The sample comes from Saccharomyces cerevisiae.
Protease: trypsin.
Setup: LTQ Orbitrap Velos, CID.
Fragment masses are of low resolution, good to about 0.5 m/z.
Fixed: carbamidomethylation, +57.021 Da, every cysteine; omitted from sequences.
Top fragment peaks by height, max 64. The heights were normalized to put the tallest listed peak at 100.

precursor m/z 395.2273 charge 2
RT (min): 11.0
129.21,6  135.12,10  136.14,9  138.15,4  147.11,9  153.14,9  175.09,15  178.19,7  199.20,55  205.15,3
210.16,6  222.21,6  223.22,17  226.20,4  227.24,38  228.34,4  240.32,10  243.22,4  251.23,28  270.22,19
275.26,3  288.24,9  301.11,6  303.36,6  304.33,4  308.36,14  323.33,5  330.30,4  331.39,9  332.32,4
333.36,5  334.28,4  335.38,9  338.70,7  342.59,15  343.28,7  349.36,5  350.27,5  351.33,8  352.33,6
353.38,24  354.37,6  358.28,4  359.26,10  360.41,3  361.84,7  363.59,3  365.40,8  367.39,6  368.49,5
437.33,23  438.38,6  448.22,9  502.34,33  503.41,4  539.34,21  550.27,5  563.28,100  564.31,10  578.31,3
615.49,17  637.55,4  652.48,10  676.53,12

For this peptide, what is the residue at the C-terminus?
Lysine, written K.

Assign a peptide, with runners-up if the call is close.
HLADLSK(+6), probability 0.90

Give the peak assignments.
[(135.12, "y1-H2O"), (153.14, "y1"), (222.21, "y2-H2O"), (223.22, "a2 or y2-NH3"), (240.32, "y2"), (251.23, "b2"), (270.22, "y5²⁺"), (335.38, "y3-H2O"), (353.38, "y3"), (354.37, "y3+i"), (437.33, "b4"), (438.38, "b4+i"), (539.34, "y5"), (637.55, "b6"), (652.48, "y6")]

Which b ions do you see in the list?
b2, b4 and b6.